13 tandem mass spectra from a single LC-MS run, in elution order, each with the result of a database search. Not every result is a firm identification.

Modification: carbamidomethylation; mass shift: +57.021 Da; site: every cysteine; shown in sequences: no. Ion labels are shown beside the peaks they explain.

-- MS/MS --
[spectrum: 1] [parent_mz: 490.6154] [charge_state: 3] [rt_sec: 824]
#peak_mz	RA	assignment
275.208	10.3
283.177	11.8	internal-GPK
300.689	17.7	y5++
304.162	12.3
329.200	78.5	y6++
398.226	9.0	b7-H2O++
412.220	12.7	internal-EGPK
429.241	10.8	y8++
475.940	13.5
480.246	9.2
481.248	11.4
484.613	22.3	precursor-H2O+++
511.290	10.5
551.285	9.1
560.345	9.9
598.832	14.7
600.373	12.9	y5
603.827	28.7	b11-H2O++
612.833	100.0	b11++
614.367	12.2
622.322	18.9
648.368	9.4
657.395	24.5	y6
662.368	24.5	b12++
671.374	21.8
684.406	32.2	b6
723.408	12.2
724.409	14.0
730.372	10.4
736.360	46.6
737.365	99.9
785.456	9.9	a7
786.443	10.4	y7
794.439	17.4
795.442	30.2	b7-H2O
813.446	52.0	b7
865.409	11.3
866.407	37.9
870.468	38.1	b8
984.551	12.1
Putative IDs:
#1 TLRIEAEGPKEVK (confidence 99%)
Calculated monoisotopic mass: 1468.8249 Da
Matched intensity: 55%
Protein: DNA-directed RNA polymerase subunit alpha (rpoA, Q1D748)
Residues the ladder does not order: T1-E5, P9-E11

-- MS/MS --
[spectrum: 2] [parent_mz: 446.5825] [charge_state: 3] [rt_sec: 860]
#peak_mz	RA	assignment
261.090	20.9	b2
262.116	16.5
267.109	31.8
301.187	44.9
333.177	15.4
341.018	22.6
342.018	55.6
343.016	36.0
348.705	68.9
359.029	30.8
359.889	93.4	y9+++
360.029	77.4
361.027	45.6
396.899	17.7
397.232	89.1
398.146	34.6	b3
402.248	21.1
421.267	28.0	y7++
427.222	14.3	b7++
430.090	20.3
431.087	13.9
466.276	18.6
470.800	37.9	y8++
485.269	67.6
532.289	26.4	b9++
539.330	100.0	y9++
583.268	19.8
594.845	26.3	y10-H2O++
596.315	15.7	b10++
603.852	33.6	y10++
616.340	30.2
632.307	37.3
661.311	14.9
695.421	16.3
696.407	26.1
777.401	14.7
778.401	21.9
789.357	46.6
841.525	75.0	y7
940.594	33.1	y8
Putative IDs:
#1 MEHVSLRPIQK (confidence 99%)
Calculated monoisotopic mass: 1336.7285 Da
Matched intensity: 37%
Protein: Pyruvate carboxylase (BHS09_19170, A0AAE6KWV4)
Residues the ladder does not order: S5-R7, P8-I9

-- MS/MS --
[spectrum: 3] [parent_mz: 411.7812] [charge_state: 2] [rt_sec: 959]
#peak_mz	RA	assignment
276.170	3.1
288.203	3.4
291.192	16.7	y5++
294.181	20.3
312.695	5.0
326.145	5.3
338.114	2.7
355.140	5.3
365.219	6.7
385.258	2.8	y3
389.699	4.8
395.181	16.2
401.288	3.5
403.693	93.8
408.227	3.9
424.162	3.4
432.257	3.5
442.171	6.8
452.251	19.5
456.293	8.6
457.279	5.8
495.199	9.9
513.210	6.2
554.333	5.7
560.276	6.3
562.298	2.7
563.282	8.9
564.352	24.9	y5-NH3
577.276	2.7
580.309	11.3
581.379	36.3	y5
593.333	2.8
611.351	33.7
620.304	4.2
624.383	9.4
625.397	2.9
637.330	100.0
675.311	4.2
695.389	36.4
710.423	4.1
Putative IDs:
#1 KIPVIPR (confidence 70%)
#2 none of these (confidence 30%)
Apparently also in the isolation window: WGQSAFK (2+), giving y2 294.181, y3 365.219, y4 452.251, y5 580.309, y6 637.330

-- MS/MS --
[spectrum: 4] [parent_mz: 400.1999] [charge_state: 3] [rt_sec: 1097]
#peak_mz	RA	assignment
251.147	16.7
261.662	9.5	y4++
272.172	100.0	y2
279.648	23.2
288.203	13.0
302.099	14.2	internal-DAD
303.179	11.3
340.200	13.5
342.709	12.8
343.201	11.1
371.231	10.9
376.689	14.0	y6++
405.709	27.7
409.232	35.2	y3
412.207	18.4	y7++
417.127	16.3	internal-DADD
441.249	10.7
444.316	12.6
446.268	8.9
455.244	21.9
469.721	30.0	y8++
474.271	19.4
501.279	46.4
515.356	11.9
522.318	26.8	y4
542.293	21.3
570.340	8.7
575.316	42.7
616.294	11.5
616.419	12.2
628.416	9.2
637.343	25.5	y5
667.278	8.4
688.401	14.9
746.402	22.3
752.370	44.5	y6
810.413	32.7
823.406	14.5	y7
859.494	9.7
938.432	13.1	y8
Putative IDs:
#1 FIDADDLHPR (confidence 99%)
Calculated monoisotopic mass: 1197.5778 Da
Matched intensity: 44%
Protein: Gluconokinase (idnK, Q1DEN9)
Residues the ladder does not order: F1-I2, P9-R10

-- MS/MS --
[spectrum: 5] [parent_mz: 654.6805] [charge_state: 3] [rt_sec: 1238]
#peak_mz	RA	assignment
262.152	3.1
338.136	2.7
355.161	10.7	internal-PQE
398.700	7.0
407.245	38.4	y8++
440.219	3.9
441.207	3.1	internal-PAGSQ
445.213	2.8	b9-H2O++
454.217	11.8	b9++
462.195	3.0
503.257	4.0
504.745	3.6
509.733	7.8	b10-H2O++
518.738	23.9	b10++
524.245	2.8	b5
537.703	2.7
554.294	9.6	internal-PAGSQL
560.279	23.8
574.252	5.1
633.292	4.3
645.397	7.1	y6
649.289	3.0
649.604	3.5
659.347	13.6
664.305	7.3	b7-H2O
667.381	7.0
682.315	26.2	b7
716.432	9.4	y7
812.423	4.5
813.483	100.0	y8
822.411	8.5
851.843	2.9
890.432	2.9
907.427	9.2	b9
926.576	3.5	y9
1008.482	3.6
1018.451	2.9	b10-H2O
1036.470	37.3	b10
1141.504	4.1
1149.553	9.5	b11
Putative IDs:
#1 LSAHDGTPQEIPAGSQLIK (confidence 90%)
Calculated monoisotopic mass: 1961.0218 Da
Matched intensity: 73%
Protein: Non-ribosomal peptide synthetase (MXAN_4296, Q1D4F2)
Residues the ladder does not order: L1-D5, G6-T7, P8-Q9, G14-K19
Apparently also in the isolation window: NAHSATTWSGQYVGGAEAR (3+), giving y5 503.257, y6 560.279, y7 659.347, y8 822.411, b11 1141.504

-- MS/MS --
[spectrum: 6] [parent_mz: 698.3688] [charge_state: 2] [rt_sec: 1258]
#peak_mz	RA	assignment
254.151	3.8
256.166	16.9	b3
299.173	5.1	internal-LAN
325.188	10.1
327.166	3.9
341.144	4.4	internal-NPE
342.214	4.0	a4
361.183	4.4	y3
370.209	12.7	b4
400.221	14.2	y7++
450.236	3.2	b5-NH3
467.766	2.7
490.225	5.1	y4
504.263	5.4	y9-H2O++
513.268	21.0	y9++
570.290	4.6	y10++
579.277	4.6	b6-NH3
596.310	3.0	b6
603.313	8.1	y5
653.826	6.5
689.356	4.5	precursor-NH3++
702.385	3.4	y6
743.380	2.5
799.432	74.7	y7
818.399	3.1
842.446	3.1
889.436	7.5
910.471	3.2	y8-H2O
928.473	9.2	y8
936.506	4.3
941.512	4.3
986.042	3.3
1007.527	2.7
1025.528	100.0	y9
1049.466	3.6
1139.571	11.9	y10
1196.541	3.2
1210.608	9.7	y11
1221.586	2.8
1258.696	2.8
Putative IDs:
#1 ALANPEPVIEDAR with an M+1 precursor (confidence 90%)
Calculated monoisotopic mass: 1393.7201 Da
Matched intensity: 83%
Residues the ladder does not order: A1-L2, D11-R13
Apparently also in the isolation window: VVFCATDDIAQR (2+), giving y7 818.399, y8 889.436, y9 1049.466, y10 1196.541

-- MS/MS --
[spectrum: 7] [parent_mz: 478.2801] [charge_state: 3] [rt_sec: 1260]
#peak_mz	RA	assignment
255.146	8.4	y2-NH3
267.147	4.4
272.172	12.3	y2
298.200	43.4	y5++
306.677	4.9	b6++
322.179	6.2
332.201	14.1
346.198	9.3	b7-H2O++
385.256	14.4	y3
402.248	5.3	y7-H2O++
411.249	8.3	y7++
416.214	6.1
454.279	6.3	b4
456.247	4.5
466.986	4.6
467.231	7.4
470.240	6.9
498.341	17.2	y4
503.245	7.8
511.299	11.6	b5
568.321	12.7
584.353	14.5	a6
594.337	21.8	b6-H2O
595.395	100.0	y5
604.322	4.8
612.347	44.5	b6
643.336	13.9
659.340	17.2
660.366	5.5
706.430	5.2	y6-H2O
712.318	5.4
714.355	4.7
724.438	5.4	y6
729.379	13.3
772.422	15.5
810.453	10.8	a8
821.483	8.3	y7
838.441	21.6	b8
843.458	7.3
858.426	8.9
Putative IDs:
#1 SRPIGTPEPLLPR (confidence 99%)
Calculated monoisotopic mass: 1431.8198 Da
Matched intensity: 69%
Protein: Methionine--tRNA ligase (metG, Q1D8K2)
Residues the ladder does not order: S1-I4, P12-R13

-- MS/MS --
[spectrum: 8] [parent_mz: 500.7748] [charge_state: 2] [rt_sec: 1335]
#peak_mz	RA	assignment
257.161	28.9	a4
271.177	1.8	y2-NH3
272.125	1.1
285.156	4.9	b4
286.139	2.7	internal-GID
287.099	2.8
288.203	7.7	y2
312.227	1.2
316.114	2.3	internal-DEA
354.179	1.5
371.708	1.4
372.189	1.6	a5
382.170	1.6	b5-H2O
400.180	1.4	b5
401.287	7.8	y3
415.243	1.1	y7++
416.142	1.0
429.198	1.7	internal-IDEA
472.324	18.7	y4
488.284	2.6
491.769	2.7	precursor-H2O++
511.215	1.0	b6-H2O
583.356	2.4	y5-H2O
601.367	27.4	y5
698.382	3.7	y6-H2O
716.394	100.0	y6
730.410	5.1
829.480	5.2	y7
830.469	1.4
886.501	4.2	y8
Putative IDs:
#1 GGGIDEALLR (confidence 50%)
#2 GGGLDEALLR (confidence 50%)
Mass alone cannot separate the I and L versions.

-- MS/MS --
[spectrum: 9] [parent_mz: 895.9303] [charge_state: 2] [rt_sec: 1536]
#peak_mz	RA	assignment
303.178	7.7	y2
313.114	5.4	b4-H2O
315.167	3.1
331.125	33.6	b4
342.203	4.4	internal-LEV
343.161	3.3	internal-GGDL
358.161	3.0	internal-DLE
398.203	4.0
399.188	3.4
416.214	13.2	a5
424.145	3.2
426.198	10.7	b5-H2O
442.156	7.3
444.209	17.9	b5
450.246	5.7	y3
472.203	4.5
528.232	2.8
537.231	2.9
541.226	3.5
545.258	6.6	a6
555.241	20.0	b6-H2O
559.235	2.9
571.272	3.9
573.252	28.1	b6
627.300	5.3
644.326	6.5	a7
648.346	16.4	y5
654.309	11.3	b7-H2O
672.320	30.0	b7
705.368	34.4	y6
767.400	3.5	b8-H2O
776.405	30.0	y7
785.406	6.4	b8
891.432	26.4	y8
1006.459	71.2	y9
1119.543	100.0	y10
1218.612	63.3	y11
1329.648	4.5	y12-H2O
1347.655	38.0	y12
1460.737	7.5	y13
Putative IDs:
#1 TGGDLEVIDDAGPTFQR (confidence 99%)
Calculated monoisotopic mass: 1789.8483 Da
Matched intensity: 93%
Protein: Serine aminopeptidase S33 domain-containing protein (MXAN_3284, Q1D790)
Residues the ladder does not order: T1-D4, P13-T14, Q16-R17

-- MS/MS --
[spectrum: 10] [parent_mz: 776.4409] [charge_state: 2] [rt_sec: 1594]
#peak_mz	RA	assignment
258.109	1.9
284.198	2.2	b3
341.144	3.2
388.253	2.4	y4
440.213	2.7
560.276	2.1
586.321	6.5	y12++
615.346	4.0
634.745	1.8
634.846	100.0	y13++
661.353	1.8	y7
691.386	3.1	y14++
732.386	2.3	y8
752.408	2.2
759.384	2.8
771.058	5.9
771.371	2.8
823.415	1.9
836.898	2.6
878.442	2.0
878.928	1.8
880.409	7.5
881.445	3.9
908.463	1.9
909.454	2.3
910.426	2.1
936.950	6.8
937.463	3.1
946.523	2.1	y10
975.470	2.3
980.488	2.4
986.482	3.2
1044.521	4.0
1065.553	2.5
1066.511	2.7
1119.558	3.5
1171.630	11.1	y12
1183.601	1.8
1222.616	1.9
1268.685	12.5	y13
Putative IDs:
#1 VALPPQTLASADALGK (confidence 90%)
Calculated monoisotopic mass: 1550.8668 Da
Matched intensity: 62%
Protein: RND transporter, hydrophobe/amphiphile efflux-1 (HAE1) family (MXAN_2967, Q1D847)
Residues the ladder does not order: V1-A2, P5-Q6, T7-L8, S10-D12, A13-K16
Apparently also in the isolation window: DAATVISTMQEDMGKHPIETR (3+), giving b3 258.109, y5 615.346, y6 752.408, b8 759.384

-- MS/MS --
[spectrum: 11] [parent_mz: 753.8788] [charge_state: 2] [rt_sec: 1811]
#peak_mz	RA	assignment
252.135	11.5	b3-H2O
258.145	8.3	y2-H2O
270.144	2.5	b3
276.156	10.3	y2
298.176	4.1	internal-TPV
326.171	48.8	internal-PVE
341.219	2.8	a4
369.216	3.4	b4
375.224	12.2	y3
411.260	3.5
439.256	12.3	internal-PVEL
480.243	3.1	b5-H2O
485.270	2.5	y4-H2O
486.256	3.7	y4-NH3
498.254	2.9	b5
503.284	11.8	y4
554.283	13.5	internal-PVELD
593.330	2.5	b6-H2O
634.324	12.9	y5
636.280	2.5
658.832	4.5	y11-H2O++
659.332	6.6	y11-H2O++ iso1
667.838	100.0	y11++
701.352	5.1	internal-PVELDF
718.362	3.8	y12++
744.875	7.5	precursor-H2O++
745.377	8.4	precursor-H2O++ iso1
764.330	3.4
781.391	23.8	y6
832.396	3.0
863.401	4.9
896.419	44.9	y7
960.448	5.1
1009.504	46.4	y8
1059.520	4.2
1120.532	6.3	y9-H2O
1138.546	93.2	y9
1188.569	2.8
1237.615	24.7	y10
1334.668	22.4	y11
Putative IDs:
#1 ATPVELDFMQVEK (confidence 99%)
Calculated monoisotopic mass: 1505.7436 Da
Matched intensity: 95%
Protein: Transcription termination/antitermination protein NusG (nusG, Q1D7U8)
Residues the ladder does not order: E12-K13

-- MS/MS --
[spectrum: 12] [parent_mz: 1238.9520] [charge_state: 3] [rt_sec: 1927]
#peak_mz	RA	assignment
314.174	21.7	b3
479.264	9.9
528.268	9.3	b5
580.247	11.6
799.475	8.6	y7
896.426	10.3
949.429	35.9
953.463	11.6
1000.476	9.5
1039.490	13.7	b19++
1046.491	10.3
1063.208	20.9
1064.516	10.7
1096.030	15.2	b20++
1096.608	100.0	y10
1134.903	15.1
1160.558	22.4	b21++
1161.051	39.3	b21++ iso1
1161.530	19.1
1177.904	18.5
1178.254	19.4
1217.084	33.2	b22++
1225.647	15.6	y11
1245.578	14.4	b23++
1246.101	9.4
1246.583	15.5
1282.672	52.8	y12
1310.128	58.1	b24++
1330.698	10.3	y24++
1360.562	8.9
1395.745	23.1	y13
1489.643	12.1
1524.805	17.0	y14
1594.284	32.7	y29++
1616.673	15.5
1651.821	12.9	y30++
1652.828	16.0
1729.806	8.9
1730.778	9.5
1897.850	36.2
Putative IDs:
#1 AIEVDPTEAEAHRDAALCQLELGEPEAAAQLLQR (confidence 90%)
Calculated monoisotopic mass: 3713.8319 Da
Matched intensity: 60%
Protein: Tetratricopeptide repeat protein (MXAN_3218, Q1D7F6)
Residues the ladder does not order: A1-E3, P6-E10, A11-Q19, P25-A27, A28-R34

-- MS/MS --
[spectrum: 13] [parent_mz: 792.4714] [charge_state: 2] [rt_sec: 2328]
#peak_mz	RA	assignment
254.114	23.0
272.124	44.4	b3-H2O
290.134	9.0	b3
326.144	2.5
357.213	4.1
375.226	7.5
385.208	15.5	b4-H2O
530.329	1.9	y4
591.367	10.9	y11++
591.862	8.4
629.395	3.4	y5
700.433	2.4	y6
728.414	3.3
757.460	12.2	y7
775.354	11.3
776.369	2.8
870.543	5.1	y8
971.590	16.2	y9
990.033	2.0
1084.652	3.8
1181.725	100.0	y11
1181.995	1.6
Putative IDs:
#1 STTIPITLGAVLLER (confidence 99%)
Calculated monoisotopic mass: 1582.9294 Da
Matched intensity: 76%
Protein: MJ0042 family finger-like domain/tetratricopeptide repeat protein (MXAN_1942, Q1DAZ3)
Residues the ladder does not order: S1-T3, P5-I6, L12-R15

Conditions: The biological material was derived from Myxococcus xanthus DK 1622. Experimental condition: strain: DK1622 background; material: cells. The proteins were cleaved with trypsin. Fragment spectra were generated by HCD and measured on Orbitrap Exploris 480.